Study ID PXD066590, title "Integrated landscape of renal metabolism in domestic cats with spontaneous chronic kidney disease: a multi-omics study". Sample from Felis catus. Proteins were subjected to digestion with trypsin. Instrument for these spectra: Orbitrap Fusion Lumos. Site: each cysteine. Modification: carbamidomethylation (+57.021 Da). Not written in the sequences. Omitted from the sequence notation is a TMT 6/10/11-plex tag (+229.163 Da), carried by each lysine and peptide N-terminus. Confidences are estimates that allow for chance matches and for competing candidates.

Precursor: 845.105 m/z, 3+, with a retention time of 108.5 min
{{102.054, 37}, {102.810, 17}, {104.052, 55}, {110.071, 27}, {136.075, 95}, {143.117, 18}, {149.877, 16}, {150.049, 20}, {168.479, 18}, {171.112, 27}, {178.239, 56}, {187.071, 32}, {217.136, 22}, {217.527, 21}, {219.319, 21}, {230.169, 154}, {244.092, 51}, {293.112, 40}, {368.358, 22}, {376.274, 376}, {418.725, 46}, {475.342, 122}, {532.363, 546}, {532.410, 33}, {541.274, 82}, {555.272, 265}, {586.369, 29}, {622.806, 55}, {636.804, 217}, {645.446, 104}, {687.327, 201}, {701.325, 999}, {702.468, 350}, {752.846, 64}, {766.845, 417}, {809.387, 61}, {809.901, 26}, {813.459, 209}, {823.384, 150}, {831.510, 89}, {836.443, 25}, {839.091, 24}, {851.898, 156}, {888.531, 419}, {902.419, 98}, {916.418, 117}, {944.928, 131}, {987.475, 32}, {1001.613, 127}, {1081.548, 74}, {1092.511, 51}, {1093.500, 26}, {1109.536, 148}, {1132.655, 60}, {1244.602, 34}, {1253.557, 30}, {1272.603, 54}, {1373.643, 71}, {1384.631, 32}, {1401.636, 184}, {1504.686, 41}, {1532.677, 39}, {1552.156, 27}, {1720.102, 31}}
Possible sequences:
- RTGYESGEYEMLGEGLGVK (confidence 0.99)
Modified residues: only the fixed ones; Precursor neutral mass: 2532.293 Da
Peak identities: y1 376.274, y2 475.342, y3 532.363, y4 645.446, y5 702.468, y6 831.510, y7 888.531, y8 1001.613, y9 1132.655, b5 836.443, b5²⁺ 418.725, b8 1109.536, b8²⁺ 555.272, b9 1272.603, b9²⁺ 636.804, b10 1401.636, b10²⁺ 701.325, b11 1532.677, b11²⁺ 766.845, b12²⁺ 823.384, b13²⁺ 851.898, b14²⁺ 916.418, b15²⁺ 944.928, b8-NH3 1092.511, a8 1081.548, a9 1244.602, a10 1373.643, a11 1504.686, p-H2O³⁺ 839.091, int LG-CO 143.117, int LG 171.112, int GE 187.071, int GEG 244.092, int YE 293.112, imm(E) 102.054, imm(M) 104.052, imm(Y) 136.075, tag ion 230.169